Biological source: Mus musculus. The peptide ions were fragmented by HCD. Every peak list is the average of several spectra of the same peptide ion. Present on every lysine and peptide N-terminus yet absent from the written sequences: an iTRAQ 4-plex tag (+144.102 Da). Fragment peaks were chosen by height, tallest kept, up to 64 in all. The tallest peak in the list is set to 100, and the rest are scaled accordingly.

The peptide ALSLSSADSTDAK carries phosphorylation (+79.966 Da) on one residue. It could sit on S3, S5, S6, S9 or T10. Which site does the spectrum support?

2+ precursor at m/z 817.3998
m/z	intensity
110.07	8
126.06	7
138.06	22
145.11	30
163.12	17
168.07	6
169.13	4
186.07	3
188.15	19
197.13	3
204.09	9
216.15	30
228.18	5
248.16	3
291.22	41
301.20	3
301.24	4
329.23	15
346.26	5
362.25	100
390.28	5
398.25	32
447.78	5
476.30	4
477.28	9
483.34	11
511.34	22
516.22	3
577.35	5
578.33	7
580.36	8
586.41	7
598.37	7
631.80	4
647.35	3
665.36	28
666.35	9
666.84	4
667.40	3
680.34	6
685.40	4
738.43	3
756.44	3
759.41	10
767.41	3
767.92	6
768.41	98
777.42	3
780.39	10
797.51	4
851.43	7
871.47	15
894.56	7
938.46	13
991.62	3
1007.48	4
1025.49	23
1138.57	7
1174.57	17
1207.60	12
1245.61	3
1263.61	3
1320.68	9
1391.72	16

Site assignment: S3 (ALS[+79.9663]LSSADSTDAK). The assignment to S3 agrees with y9 at 1025.49 and y10 at 1138.57, while the assignment to S5 does not. Placement on S3 fits y8 at 938.46, y9 at 1025.49 and y10 at 1138.57; placement on S6 does not. Compatible with y5 at 665.36, y8 at 938.46 and y9 at 1025.49: S3. Not compatible: S9.

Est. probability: 99%
Assigned peaks:
* 145.11 = cleaved tag
* 188.15 = a1
* 216.15 = b1
* 291.22 = y1
* 301.24 = a2
* 329.23 = b2
* 362.25 = y2
* 398.25 = b3-H3PO4
* 477.28 = y3
* 511.34 = b4-H3PO4
* 578.33 = y4
* 598.37 = b5-H3PO4
* 647.35 = y5-H2O
* 665.36 = y5
* 685.40 = b6-H3PO4
* 756.44 = b7-H3PO4
* 768.41 = p-H3PO4++
* 780.39 = y6
* 851.43 = y7
* 871.47 = b8-H3PO4
* 938.46 = y8
* 1007.48 = y9-H2O
* 1025.49 = y9
* 1138.57 = y10
* 1174.57 = b11-H3PO4
* 1207.60 = y11-H3PO4
* 1245.61 = b12-H3PO4
* 1320.68 = y12-H3PO4